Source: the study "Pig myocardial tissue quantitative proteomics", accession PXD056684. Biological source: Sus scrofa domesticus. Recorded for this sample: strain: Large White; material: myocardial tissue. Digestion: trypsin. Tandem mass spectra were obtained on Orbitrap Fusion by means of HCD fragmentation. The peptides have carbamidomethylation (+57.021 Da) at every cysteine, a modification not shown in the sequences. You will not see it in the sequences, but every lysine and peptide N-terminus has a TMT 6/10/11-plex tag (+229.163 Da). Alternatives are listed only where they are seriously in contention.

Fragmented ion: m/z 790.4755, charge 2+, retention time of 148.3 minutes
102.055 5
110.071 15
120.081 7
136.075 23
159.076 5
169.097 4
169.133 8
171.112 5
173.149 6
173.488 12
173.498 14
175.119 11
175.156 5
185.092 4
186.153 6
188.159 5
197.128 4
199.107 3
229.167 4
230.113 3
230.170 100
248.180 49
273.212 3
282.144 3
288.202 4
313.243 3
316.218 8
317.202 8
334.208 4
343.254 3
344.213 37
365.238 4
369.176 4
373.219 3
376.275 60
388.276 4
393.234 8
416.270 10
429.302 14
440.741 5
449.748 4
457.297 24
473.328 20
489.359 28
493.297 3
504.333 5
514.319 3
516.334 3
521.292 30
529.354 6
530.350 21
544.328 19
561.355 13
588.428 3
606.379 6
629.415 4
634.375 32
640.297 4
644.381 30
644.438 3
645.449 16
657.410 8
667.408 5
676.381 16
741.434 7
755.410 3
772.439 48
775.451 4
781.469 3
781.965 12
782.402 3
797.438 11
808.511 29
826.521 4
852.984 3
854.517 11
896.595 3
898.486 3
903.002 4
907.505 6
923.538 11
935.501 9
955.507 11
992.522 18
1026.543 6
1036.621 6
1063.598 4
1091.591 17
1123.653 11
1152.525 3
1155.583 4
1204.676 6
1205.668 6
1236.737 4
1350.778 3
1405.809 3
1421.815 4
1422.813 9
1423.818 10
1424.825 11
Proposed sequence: NLSLDYGVLK
Match probability: 99%
Formula: C67[13C]8H124N14[15N]2O20; Matched intensity: 49%; Observed mass: 1578.936 Da; Residues whose order the peaks leave open: none
Matched peaks: 230.170 intact tag, 376.275 y1, 772.439 b5, 344.213 b1, 808.511 y5, 489.359 y2, 457.297 b2, 136.075 imm(Y), 544.328 b3, 992.522 b7, 1091.591 b8, 645.449 y4, 429.302 a2, 781.965 precursor-NH3^2, 1123.653 y8, 923.538 y6, 935.501 b6, 657.410 b4, 316.218 a1, 907.505 a6, 1204.676 b9, 1036.621 y7, 1063.598 a8, 1236.737 y9, 629.415 a4, 516.334 a3, 755.410 b5-NH3, 588.428 y3, 781.469 precursor-H2O^2